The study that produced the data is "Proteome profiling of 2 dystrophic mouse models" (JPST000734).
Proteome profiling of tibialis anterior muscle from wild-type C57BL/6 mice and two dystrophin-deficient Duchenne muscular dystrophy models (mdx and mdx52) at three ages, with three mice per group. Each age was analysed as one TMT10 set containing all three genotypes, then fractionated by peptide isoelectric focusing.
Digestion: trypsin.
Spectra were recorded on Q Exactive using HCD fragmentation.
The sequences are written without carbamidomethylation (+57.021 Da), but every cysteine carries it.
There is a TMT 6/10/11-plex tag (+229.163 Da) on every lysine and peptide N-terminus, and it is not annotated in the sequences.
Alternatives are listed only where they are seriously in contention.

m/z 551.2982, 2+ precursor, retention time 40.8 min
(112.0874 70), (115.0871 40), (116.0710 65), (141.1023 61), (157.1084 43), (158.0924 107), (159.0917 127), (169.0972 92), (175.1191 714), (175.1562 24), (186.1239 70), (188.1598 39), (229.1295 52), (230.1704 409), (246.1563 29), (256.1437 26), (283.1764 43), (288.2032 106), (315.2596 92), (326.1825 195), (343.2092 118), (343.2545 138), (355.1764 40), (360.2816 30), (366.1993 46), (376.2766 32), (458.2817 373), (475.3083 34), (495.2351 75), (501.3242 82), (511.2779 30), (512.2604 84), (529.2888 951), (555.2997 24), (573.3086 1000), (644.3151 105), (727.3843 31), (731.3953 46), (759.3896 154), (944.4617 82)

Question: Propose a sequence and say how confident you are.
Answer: LDDWPAR (almost certain)

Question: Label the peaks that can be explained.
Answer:
573.3086,b3
529.2888,y4
175.1191,y1
230.1704,whole tag
458.2817,b2
326.1825,y3-NH3
759.3896,b4
343.2545,b1
159.0917,Imm-W
343.2092,y3
158.0924,y1-NH3
644.3151,y5
315.2596,a1
169.0972,int(PA)
512.2604,y4-NH3
112.0874,Imm-R-NH3
141.1023,int(PA-CO)
229.1295,y2-NH3
731.3953,a4
157.1084,y1-H2O
355.1764,int(WPA)
511.2779,y4-H2O
246.1563,y2
555.2997,b3-H2O

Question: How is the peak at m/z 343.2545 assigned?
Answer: The annotation at m/z 343.2545 is b1, which stands for the first residue (L), charge 1+.

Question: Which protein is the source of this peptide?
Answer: Interferon-induced protein with tetratricopeptide repeats 2 (Ifit2, Q64112), residues 185 to 191.

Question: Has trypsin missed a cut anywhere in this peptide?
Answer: There are none.

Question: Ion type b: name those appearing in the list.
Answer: b1, b2, b3 and b4.